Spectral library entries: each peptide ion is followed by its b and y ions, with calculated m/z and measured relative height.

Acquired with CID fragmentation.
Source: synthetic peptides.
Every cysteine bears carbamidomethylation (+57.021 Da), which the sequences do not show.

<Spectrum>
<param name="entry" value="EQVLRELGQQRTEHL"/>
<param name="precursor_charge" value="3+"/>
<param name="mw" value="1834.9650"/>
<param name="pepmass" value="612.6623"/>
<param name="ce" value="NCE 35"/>
<mz>250.1292 258.1085 269.1608 328.1797 357.1768 378.2060 392.2090 398.2034 434.7480 456.2383 463.2587 470.2609 484.7491 499.2511 527.2880 541.2911 591.3173 605.8124 626.3621 655.3522 669.3679 683.8629 719.8917 740.4050 755.4046 783.4108 784.4130 789.9391 852.9424 853.9684 868.4887 911.4694 925.5101 968.4908 1053.5687 1081.5748 1181.6273 1210.6174</mz>
<height>0.4 3.2 7.3 0.4 1.3 0.4 0.5 1.4 0.8 2.2 0.7 0.9 4.0 4.0 2.9 16.2 4.3 2.3 1.9 4.5 5.2 8.1 4.7 16.4 8.6 3.6 100.0 45.2 74.6 17.7 2.2 1.0 1.7 3.1 0.3 0.3 0.1 0.1</height>
<assignment>"y4++" "b2" "y2" "y5++" "b3" "b6++" "y6++" "y3" "b7++" "y7++" "b8++" "b4" "y8++" "y4" "b9++" "y9++" "b10++" "y10++" "b5" "y5" "b11++" "y11++" "b12++" "y12++" "b6" "y6" "b13++" "y13++" "b14++" "y14++" "b7" "y7" "b8" "y8" "b9" "y9" "b10" "y10"</assignment>
</Spectrum>

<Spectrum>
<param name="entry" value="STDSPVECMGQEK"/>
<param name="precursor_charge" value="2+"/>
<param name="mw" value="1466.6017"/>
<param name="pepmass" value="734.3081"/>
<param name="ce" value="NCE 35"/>
<mz>276.1554 304.1139 391.1460 404.2140 441.1782 461.2354 488.1987 490.7124 539.2388 582.7548 587.2672 592.2759 640.2683 690.7921 716.3098 752.3066 876.3404 881.3492 980.4176 1007.3809 1064.4023 1077.4703 1164.5023 1192.4609 1279.5293 1321.5035 1380.5770</mz>
<height>4.8 4.1 18.6 3.5 0.2 24.8 2.2 1.0 47.5 28.9 13.7 15.6 18.7 3.6 31.4 39.4 6.2 48.5 9.4 11.4 3.9 100.0 20.3 6.5 11.7 8.0 0.1</height>
<assignment>"y2" "b3" "b4" "y3" "y7++" "y4" "b5" "y8++" "y9++" "y10++" "b6" "y5" "y11++" "y12++" "b7" "y6" "b8" "y7" "y8" "b9" "b10" "y9" "y10" "b11" "y11" "b12" "y12"</assignment>
</Spectrum>

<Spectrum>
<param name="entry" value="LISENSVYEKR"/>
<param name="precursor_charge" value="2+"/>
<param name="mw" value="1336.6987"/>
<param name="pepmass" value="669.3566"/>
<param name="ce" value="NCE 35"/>
<mz>227.1754 303.2139 314.2074 391.2138 432.2565 443.2500 448.2352 512.7565 556.2725 582.3008 595.3198 612.8146 644.3250 694.3882 743.3934 781.4203 895.4632 906.4567 1024.5059 1035.4993 1111.5378 1163.5942 1224.6219</mz>
<height>4.6 16.8 2.2 0.7 5.8 1.1 5.9 5.7 100.0 0.2 23.0 20.1 1.2 8.8 1.4 15.5 20.6 0.8 6.5 3.4 52.7 0.9 0.5</height>
<assignment>"b2" "y2" "b3" "y6++" "y3" "b4" "y7++" "y8++" "y9++" "b10++" "y4" "y10++" "b6" "y5" "b7" "y6" "y7" "b8" "y8" "b9" "y9" "b10" "y10"</assignment>
</Spectrum>

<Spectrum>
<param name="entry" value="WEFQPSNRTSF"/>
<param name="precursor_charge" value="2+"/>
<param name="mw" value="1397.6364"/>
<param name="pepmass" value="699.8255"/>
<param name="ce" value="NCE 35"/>
<mz>253.1183 316.1292 354.1660 356.1747 404.7010 463.1976 468.7303 510.2671 523.2462 542.2645 573.7700 591.2562 606.7858 617.2860 624.3100 688.3090 711.3420 775.3409 808.3948 889.3839 936.4534 1045.4850 1083.5217 1146.5327 1212.5643 1233.5647</mz>
<height>3.4 22.2 1.2 0.1 4.3 11.9 0.9 4.8 0.5 7.9 12.4 25.6 0.3 20.9 2.5 1.1 2.6 0.9 100.0 1.6 12.2 3.6 28.0 2.8 0.9 0.7</height>
<assignment>"y2" "b2" "y3" "y6++" "y7++" "b3" "y8++" "y4" "b8++" "y9++" "b9++" "b4" "y10++" "b10++" "y5" "b5" "y6" "b6" "y7" "b7" "y8" "b8" "y9" "b9" "y10" "b10"</assignment>
</Spectrum>

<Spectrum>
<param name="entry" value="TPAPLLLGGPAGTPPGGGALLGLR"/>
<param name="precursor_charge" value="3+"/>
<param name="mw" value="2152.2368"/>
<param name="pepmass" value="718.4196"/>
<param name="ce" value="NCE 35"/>
<mz>199.1077 270.1448 286.2000 288.2030 345.2245 350.2292 367.1976 407.2507 455.7771 458.3085 480.2816 504.3035 554.8273 571.3926 583.3380 593.3657 642.4297 667.3830 695.8937 699.4512 706.4498 724.4044 756.4727 763.4713 780.9465 813.4941 820.4927 837.4885 894.0305 910.5469 917.5455 942.5569 988.5826 1007.5997 1026.6018 1045.6040 1108.6473 1146.6517 1165.6688 1236.7059 1243.7045 1333.7587 1454.8002</mz>
<height>0.1 1.0 0.3 3.5 2.0 0.2 0.2 0.3 3.8 1.5 1.7 100.0 4.3 2.5 3.1 5.4 2.7 1.6 3.1 2.9 11.4 0.6 1.7 2.1 2.6 1.9 2.0 1.4 0.6 20.0 2.5 0.7 3.9 25.9 0.2 1.9 0.6 25.3 0.6 0.1 1.7 0.1 0.1</height>
<assignment>"b2" "b3" "y5++" "y2" "y3" "y7++" "b4" "y9++" "y10++" "y4" "b5" "y11++" "y12++" "y5" "y13++" "b6" "y6" "y15++" "y16++" "y7" "b7" "y17++" "y8" "b8" "y18++" "y9" "b9" "y19++" "y20++" "y10" "b10" "y21++" "b11" "y11" "y23++" "b12" "y12" "b13" "y13" "y14" "b14" "y15" "b17"</assignment>
</Spectrum>

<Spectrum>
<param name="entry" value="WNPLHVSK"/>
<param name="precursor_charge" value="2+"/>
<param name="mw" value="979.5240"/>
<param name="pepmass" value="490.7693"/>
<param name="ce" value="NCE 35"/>
<mz>147.1128 234.1448 292.1818 301.1295 324.6663 333.2133 340.7081 397.7296 398.1823 417.7165 470.2722 511.2664 583.3562 648.3253 680.4090 747.3937 794.4519 834.4257</mz>
<height>0.3 1.4 0.1 26.6 0.1 2.1 2.1 1.2 0.6 0.3 3.1 0.9 1.4 1.3 100.0 2.1 3.1 1.3</height>
<assignment>"y1" "y2" "y5++" "b2" "b5++" "y3" "y6++" "y7++" "b3" "b7++" "y4" "b4" "y5" "b5" "y6" "b6" "y7" "b7"</assignment>
</Spectrum>

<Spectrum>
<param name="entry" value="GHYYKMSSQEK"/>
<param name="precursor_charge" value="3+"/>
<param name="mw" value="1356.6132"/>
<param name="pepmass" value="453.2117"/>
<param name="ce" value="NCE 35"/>
<mz>147.1128 195.0876 202.6106 246.1266 261.1108 276.1554 289.6426 325.1583 355.1629 358.1510 390.6785 404.2140 419.2104 434.1945 477.7105 491.2460 500.7420 521.2143 541.7398 578.2780 582.2737 606.2611 649.3093 709.3185 780.3497 837.4135 867.3818 1000.4768 1082.4724</mz>
<height>9.6 38.7 0.4 1.0 1.9 3.8 1.2 8.6 13.8 20.4 14.9 20.8 16.5 73.8 5.3 15.8 19.4 21.3 6.2 63.5 100.0 19.7 11.7 21.0 1.4 4.8 0.6 0.5 0.7</height>
<assignment>"y1" "b2" "y3++" "y4++" "b4++" "y2" "y5++" "b5++" "y6++" "b3" "b6++" "y3" "y7++" "b7++" "b8++" "y4" "y8++" "b4" "b9++" "y5" "y9++" "b10++" "b5" "y6" "b6" "y7" "b7" "y8" "b9"</assignment>
</Spectrum>

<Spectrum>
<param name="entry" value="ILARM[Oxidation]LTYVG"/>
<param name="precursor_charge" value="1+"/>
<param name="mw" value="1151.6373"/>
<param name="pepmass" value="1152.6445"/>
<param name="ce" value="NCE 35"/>
<mz>454.3136 601.3490 699.3382 714.4331 815.4808 855.4393 926.4764 978.5441 1077.6125</mz>
<height>24.5 9.1 9.1 6.7 3.1 8.4 14.1 24.3 100.0</height>
<assignment>"b4" "b5" "y6" "b6" "b7" "y7" "y8" "b8" "b9"</assignment>
</Spectrum>

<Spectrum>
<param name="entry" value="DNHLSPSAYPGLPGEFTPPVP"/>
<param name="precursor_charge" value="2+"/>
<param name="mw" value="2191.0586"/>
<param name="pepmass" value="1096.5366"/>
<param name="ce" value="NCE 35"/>
<mz>312.1918 367.1360 409.2445 480.2201 510.2922 541.7487 567.2521 570.2595 657.3607 664.3049 675.3279 751.3369 768.3599 786.4033 822.3741 843.4247 892.4179 940.4775 982.0016 985.4374 989.4707 1039.0049 1039.0231 1053.5615 1082.4901 1110.5830 1139.5116 1207.6357 1252.5957 1349.6484 1370.6991 1406.6699 1441.7362 1528.7682 1535.7125 1625.8210 1682.7809 1712.8530 1783.8286 1825.9371 1880.8813 1977.9341</mz>
<height>0.2 0.6 17.8 1.2 1.7 0.1 4.1 0.1 0.4 0.2 0.1 0.6 0.2 0.4 5.7 0.3 1.0 38.4 1.3 43.8 2.7 100.0 100.0 1.5 0.6 0.5 1.1 34.5 46.8 0.4 5.0 0.5 0.5 0.2 1.6 2.9 3.6 0.5 22.0 0.1 0.1 0.1</height>
<assignment>"y3" "b3" "y4" "b4" "y5" "b10++" "b5" "b11++" "y6" "b6" "b13++" "b7" "b15++" "y7" "b8" "y8" "b17++" "y9" "y19++" "b9" "b19++" "b20++" "y20++" "y10" "b10" "y11" "b11" "y12" "b12" "b13" "y13" "b14" "y14" "y15" "b15" "y16" "b16" "y17" "b17" "y18" "b18" "b19"</assignment>
</Spectrum>